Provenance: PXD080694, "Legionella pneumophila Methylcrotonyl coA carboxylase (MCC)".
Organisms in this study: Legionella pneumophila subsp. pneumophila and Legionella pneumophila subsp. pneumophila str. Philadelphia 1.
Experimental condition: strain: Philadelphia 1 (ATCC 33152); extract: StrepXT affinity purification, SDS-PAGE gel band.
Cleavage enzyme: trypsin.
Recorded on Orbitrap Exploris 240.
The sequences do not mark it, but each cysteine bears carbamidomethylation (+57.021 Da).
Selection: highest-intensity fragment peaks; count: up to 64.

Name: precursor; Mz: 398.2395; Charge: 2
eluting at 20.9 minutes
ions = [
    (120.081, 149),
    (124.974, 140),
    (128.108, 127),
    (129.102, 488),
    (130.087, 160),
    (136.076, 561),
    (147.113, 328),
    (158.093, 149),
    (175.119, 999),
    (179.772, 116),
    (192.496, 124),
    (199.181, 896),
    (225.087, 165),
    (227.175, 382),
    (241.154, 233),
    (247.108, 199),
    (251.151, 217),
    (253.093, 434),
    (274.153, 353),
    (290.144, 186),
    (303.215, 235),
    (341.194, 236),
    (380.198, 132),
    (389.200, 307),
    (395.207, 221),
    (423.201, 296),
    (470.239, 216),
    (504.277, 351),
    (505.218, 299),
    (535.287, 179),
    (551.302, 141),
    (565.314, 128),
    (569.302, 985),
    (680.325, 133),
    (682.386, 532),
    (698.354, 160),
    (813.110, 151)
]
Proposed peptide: ILVEGHK (confidence 0.99)
Modifications: none
Chemical formula: C36H62N10O10
Theoretical neutral mass: 794.4650 Da
Error: -0.7 ppm
Share of listed intensity explained: 42%
Bond coverage: 5 of 6
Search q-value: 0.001
Protein's organism: Legionella pneumophila
Measured neutral mass: 794.464 Da
Termini: one end was not made by the enzyme
Fragment assignments: 569.30 y(5) | 199.18 a(2) | 682.39 y(6) | 129.10 y(1)-H2O | 227.18 b(2) | 147.11 y(1) | 423.20 VEGH internal | 341.19 y(3) | 470.24 y(4) | 130.09 y(1)-NH3 | 551.30 y(5)-H2O